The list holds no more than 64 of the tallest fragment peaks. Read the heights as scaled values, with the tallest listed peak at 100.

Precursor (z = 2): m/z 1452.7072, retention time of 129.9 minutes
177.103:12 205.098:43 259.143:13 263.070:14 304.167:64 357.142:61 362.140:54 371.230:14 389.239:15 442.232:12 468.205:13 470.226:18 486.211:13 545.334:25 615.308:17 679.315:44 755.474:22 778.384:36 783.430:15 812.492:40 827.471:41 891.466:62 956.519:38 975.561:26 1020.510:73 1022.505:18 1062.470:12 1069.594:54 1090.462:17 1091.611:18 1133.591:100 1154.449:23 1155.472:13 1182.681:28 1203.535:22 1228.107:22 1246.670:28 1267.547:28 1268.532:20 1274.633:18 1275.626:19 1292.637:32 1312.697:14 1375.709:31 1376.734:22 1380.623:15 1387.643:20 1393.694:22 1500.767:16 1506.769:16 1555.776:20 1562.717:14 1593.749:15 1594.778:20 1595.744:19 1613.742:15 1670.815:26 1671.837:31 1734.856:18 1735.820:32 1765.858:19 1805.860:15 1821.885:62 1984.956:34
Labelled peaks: 389.239 is y3 +ELK; 545.334 is y5 +GV; 755.474 is y7 +PL; 812.492 is y8 +G; 975.561 is y9 +Y; 1292.637 is y11 +W(ox)D; 1393.694 is y12 +T; 1594.778 is y14 +SN; 1821.885 is y17 +GGL; 1984.956 is y18 +Y; 205.098 is b2 +GF; 304.167 is b3 +V; 371.230 is y3-H2O; 1274.633 is y11-H2O; 1275.626 is y11-NH3; 1375.709 is y12-H2O; 1595.744 is b16-NH3; 177.103 is a2; 357.142 is internal-PGSD; 470.226 is internal-PGSDI
Shortlist:
1. GFVFPGSDIYGGLSNTW(ox)DYGPLGVELK - uncertain
Observed mass: 2903.400 Da

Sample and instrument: Taxonomy: Staphylococcus aureus. Proteolysis: trypsin. Analysis was carried out on Orbitrap Fusion Lumos.